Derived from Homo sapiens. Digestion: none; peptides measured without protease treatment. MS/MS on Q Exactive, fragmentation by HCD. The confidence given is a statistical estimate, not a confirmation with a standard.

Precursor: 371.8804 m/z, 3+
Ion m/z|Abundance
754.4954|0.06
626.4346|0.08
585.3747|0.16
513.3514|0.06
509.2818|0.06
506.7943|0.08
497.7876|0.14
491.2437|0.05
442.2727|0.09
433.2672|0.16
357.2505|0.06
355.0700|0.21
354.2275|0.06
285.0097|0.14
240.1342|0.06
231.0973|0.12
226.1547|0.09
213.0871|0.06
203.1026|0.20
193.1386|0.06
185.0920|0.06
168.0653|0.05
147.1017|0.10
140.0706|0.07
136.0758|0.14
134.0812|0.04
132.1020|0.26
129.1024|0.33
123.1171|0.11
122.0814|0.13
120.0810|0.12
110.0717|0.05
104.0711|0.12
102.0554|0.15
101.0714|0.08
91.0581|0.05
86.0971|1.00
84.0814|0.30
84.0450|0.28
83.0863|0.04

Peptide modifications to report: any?
Nope.

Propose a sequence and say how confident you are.
TEEQLRPKL (very strong, 99%)

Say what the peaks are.
* 84.0450 = E-H2O immonium
* 84.0814 = K-NH3 immonium
* 86.0971 = L/I immonium
* 101.0714 = Q immonium
* 102.0554 = E immonium
* 132.1020 = y1
* 203.1026 = a2
* 213.0871 = b2-H2O
* 226.1547 = internal PK
* 231.0973 = b2
* 357.2505 = y3
* 433.2672 = y7-H2O++
* 442.2727 = y7++
* 497.7876 = y8-H2O++
* 506.7943 = y8++
* 513.3514 = y4
* 626.4346 = y5
* 754.4954 = y6